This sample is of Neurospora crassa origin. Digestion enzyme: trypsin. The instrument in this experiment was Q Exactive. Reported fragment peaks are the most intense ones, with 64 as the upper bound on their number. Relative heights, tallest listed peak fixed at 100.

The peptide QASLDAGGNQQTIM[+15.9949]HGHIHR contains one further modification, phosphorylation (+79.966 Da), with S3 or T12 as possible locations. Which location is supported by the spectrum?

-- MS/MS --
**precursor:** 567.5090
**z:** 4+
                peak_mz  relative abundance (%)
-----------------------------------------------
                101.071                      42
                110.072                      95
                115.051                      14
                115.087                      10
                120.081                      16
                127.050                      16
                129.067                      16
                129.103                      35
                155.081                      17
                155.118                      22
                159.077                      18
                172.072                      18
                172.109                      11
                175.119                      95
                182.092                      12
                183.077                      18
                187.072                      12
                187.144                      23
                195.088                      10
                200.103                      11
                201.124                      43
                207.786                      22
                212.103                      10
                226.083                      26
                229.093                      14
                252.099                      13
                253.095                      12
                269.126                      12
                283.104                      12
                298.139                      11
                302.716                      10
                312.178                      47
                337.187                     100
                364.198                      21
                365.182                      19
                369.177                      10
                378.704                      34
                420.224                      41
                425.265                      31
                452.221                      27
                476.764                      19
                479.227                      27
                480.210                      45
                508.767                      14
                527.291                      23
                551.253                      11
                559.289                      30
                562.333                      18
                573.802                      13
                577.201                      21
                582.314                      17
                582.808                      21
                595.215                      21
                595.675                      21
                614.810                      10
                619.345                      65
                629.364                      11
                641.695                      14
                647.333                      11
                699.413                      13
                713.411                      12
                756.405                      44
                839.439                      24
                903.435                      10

Assigned site S3: QAS[+79.9663]LDAGGNQQTIM[+15.9949]HGHIHR. When tested against y9^2 at 559.289 and b5 at 595.215, the placement at S3 holds and the placement at T12 does not.

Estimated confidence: 99%
Assignments:
  101.071 a1
  110.072 immonium H
  115.051 GG internal
  129.067 AG internal
  159.077 DA-28 internal
  172.072 GN internal
  172.109 a2
  175.119 y1
  182.092 b2-18
  183.077 b2-17
  187.072 DA internal
  195.088 HG internal
  200.103 b2
  229.093 GGN internal
  269.126 b3-98
  312.178 y2
  378.704 y6^2
  420.224 y7-64^2
  425.265 y3
  452.221 y7^2
  476.764 y8-64^2
  508.767 y8^2
  527.291 y9-64^2
  559.289 y9^2
  577.201 b5-18
  595.215 b5
  614.810 y10-17^2
  619.345 y5
  756.405 y6
  839.439 y7-64
  903.435 y7